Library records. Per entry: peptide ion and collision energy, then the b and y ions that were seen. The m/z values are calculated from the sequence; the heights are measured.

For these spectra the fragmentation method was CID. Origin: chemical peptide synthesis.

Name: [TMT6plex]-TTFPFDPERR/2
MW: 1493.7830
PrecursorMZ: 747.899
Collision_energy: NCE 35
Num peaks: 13
331.220 60 y2
432.266 20 b2
460.263 10 y3
557.315 559 y4
579.334 70 b3
660.843 40 b9++
672.342 20 y5
823.455 10 b5
916.464 30 y7
938.482 999 b6
1063.532 10 y8
1164.580 80 y9
1320.679 120 b9

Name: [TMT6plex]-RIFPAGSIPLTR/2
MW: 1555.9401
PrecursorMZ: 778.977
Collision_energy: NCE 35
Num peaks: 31
276.167 30 y2
343.713 40 y6++
372.224 40 y7++
386.271 420 b1
389.251 10 y3
407.743 90 y8++
436.271 30 b6++
456.269 20 y9++
479.787 160 b7++
486.303 390 y4
499.355 110 b2
529.803 30 y10++
536.329 290 b8++
584.856 240 b9++
586.345 60 y11++
599.388 80 y5
641.398 290 b10++
646.424 230 b3
686.420 80 y6
691.922 490 b11++
743.441 160 y7
814.478 130 y8
871.535 90 b6
911.531 719 y9
958.567 250 b7
1058.599 619 y10
1071.651 819 b8
1168.704 20 b9
1171.683 999 y11
1281.788 140 b10
1382.836 470 b11

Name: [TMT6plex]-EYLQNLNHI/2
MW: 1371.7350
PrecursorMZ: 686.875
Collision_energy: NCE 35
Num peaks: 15
269.161 163 y2
359.213 82 b1
383.204 82 y3
496.288 51 y4
522.276 102 b2
610.331 51 y5
621.327 999 b8++
635.360 163 b3
738.389 20 y6
763.419 194 b4
851.473 20 y7
877.462 265 b5
990.546 398 b6
1014.537 41 y8
1104.589 816 b7

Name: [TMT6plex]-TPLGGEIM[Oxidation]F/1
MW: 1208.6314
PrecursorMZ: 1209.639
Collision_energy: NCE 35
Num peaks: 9
426.206 30 y3
541.355 150 b3
598.376 80 b4
655.398 80 b5
669.291 30 y6
784.440 769 b6
879.428 999 y8
897.524 919 b7
1044.560 460 b8

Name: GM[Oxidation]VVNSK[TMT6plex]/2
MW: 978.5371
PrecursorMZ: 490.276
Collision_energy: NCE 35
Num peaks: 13
205.064 200 b2
304.133 390 b3
338.713 30 y4++
376.276 410 y1
388.247 100 y5++
403.201 609 b4
461.765 60 y6++
463.308 440 y2
517.244 120 b5
577.351 999 y3
604.276 120 b6
676.419 470 y4
775.488 190 y5

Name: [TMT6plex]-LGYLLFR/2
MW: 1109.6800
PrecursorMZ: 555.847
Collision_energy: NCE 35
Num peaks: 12
175.119 200 y1
322.187 60 y2
343.254 260 b1
400.276 130 b2
435.271 60 y3
548.355 70 y4
563.339 170 b3
676.423 579 b4
711.419 100 y5
768.440 549 y6
789.507 999 b5
936.576 430 b6

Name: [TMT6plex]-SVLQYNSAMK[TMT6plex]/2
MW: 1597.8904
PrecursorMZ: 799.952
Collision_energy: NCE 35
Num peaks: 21
317.202 330 b1
376.276 490 y1
416.271 559 b2
471.749 20 y6++
507.316 350 y2
529.355 549 b3
578.353 270 y3
592.321 50 y8++
641.855 40 y9++
657.413 999 b4
665.385 380 y4
779.428 699 y5
820.477 340 b5
934.520 290 b6
942.492 869 y6
1021.552 210 b7
1070.550 599 y7
1092.589 290 b8
1183.634 649 y8
1223.629 270 b9
1282.703 220 y9

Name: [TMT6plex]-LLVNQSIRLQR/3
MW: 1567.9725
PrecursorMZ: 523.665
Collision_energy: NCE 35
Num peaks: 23
175.119 156 y1
286.685 31 y4++
303.178 47 y2
343.254 250 b1
386.743 31 y6++
416.262 187 y3
450.772 62 y7++
456.338 624 b2
507.794 187 y8++
555.407 734 b3
557.328 172 y9++
572.363 62 y4
577.366 250 b8++
613.870 421 y10++
633.908 78 b9++
669.450 312 b4
685.447 62 y5
697.938 999 b10++
772.479 16 y6
797.508 47 b5
884.540 62 b6
997.624 62 b7
1014.580 16 y8

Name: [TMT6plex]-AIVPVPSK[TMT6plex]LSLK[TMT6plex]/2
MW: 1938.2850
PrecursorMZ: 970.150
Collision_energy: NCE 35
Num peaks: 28
301.207 110 b1
376.276 80 y1
414.291 370 b2
489.360 40 y2
513.360 480 b3
576.392 50 y3
610.413 40 b4
615.913 230 y7++
682.458 30 b9++
689.476 50 y4
709.481 170 b5
713.974 260 y9++
725.974 40 b10++
763.508 90 y10++
782.516 60 b11++
820.050 70 y11++
893.566 50 b7
1046.734 20 y5
1133.766 20 y6
1230.819 500 y7
1250.824 20 b8
1329.887 40 y8
1363.908 30 b9
1426.940 999 y9
1450.940 20 b10
1526.008 160 y10
1564.024 50 b11
1639.092 50 y11

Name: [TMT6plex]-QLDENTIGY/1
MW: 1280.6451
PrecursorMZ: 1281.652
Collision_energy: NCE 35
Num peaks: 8
358.229 55 b1
471.313 194 b2
586.340 999 b3
715.382 416 b4
829.425 472 b5
930.473 666 b6
1043.557 749 b7
1100.578 833 b8

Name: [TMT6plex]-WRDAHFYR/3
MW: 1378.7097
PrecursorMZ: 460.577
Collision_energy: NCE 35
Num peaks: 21
175.119 310 y1
243.129 40 y3++
286.679 160 b2++
311.658 220 y4++
338.182 150 y2
344.192 679 b3++
347.177 999 y5++
379.711 60 b4++
404.690 150 y6++
416.250 220 b1
448.240 490 b5++
482.741 60 y7++
485.251 400 y3
521.775 629 b6++
572.351 50 b2
603.306 739 b7++
622.310 130 y4
687.378 90 b3
693.347 390 y5
808.374 80 y6
895.474 10 b5